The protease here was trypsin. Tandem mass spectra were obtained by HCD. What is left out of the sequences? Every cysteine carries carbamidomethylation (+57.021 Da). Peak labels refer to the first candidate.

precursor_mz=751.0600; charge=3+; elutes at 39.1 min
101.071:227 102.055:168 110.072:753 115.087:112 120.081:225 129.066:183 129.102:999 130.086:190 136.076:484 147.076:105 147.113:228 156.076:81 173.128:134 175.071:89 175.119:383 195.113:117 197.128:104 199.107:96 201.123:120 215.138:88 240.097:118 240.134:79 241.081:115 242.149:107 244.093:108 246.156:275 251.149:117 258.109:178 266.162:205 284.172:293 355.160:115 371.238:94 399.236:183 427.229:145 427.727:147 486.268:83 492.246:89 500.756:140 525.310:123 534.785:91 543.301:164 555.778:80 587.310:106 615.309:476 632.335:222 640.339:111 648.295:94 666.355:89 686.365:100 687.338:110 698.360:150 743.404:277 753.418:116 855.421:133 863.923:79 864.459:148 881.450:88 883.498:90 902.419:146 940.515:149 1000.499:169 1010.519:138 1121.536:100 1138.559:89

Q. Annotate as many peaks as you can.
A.
y1 147.113
y2 284.172
y4 525.310
y5 640.339
y6 753.418
y8 1010.519
b3 399.236
b4 486.268
b5 615.309
b6 743.404
b8 1000.499
b8^2+ 500.756
b14^2+ 863.923
y1-H2O 129.102
y1-NH3 130.086
y2-H2O 266.162
y7-NH3 864.459
y9-NH3 1121.536
b7-H2O^2+ 427.229
b7-NH3^2+ 427.727
b8-NH3^2+ 492.246
b14-NH3^2+ 855.421
a3 371.238
a5 587.310
Q immonium 101.071
E immonium 102.055
H immonium 110.072

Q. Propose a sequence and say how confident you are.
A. RLESEKQELQEQLDLQHK
Confidence: very high

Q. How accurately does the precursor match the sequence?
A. The theoretical value, m/z 751.0608, yields a relative error of -1.0 ppm.

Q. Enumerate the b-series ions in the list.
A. b3, b4, b5, b6, b8 and b14.

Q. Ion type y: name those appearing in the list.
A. y1, y2, y4, y5, y6 and y8.

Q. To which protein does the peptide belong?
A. Mitotic spindle assembly checkpoint protein MAD1 (MAD1L1, Q9Y6D9), residues 182 to 199.